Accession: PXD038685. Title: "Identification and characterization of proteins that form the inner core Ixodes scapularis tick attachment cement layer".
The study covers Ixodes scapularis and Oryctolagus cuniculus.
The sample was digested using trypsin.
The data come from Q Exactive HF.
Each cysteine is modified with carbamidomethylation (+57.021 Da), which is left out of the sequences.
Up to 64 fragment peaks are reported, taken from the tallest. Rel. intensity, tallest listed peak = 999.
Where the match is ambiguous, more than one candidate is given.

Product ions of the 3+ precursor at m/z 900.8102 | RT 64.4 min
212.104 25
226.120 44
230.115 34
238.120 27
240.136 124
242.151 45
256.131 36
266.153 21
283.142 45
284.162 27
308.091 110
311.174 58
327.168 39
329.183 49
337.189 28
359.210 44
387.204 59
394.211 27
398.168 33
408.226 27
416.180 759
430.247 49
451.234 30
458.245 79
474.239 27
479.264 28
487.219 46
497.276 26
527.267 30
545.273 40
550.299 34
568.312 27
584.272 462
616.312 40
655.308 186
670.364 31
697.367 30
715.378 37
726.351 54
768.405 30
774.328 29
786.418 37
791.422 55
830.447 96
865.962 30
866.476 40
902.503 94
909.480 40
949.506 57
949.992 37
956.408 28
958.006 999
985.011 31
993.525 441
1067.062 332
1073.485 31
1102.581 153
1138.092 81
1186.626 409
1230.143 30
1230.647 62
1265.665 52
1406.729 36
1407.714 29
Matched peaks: 212.104 internal-AAS-H2O; 230.115 internal-AAS; 238.120 internal-ASP-H2O; 240.136 internal-PAA; 242.151 b3+; 256.131 internal-ASP; 311.174 b4-H2O+; 327.168 y6-NH3++; 329.183 b4+; 387.204 internal-PAAF; 408.226 b5-H2O+; 458.245 internal-PAAFA; 479.264 b6-H2O+; 497.276 b6+; 550.299 b7-H2O+; 568.312 b7+; 670.364 y6+; 697.367 b8-H2O+; 715.378 b8+; 768.405 b9-H2O+; 786.418 b9+; 830.447 y16++; 865.962 y17++; 909.480 y18++; 949.506 y19-NH3++; 958.006 y19++; 985.011 y20-NH3++; 993.525 y20++; 1067.062 y21++; 1102.581 y22++; 1138.092 y23++; 1186.626 y24++; 1230.143 y25++; 1230.647 y25++ 13C; 1265.665 y26++; 1406.729 y14+
Sequences that fit:
- VAASPAAFAPSAPRPPSGQAAQGTHSIR [good]
Elemental formula: C117H186N38O36 | Calculated mass: 2699.3892 Da | Precursor mass error: +7.2 ppm | Matched intensity: 60% | Bonds covered: 13 of 27 | Source protein: Putative alpha-macroglobulin (A0A4D5RM39) | Location: 799-826 | Protein's organism: Ixodes scapularis | Measured neutral mass: 2699.409 Da | Order taken from the database: V1-A2, P13-R14, P15-Q22, G23-R28